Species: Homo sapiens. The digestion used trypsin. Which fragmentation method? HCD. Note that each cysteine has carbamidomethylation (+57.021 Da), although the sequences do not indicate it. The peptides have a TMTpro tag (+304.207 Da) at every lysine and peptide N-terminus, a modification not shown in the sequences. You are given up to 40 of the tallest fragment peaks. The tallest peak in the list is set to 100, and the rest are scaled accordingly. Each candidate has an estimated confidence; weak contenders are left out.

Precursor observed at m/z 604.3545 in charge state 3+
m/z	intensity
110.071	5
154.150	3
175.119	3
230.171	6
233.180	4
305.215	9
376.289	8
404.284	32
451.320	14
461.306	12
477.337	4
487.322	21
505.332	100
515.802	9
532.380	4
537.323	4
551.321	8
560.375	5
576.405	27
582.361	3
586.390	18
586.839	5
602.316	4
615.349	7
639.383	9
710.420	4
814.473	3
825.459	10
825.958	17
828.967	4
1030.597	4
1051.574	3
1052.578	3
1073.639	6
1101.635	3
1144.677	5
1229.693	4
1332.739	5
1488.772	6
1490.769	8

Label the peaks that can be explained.
| m/z | ion |
|---|---|
| 451.320 | y1 +K |
| 582.361 | y2 +M |
| 639.383 | y3 +G |
| 710.420 | y4 +A |
| 1030.597 | b8 |
| 515.802 | b8++ |
| 1101.635 | b9 +A |
| 551.321 | b9++ |
| 586.839 | b10++ +A |
| 1229.693 | b11 +G |
| 615.349 | b11++ |
| 814.473 | b5-NH3 |
| 1073.639 | a9 |
| 305.215 | cleaved tag |

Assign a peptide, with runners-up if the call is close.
{"LRGEAAAGAAGMK": "99%"}

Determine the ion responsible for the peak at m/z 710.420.
The peak at m/z 710.420 is y4: the last 4 residues (AGMK), charge 1+.